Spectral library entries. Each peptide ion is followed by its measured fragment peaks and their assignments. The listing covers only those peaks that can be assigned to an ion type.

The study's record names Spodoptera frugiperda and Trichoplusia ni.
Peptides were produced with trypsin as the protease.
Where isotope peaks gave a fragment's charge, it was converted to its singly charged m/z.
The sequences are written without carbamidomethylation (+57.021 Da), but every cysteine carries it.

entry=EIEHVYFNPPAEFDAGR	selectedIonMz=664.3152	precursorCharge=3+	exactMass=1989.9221
Peak m/z         INTENSITY (%)    annotation
--------------------------------------------------
110.07           20               immonium H
120.08           41               immonium F
136.08           26               immonium Y
175.12           19               y1
303.18           37               y3
491.22           17               b4-H2O
509.24           22               b4
565.27           15               y5
590.29           12               b5-H2O
608.30           22               b5
694.31           18               y6
753.36           14               b6-H2O
765.35           29               y7
771.37           16               b6
862.41           100              y8
918.43           11               b7
959.46           66               y9
1032.48          16               b8
P(correct): 0.99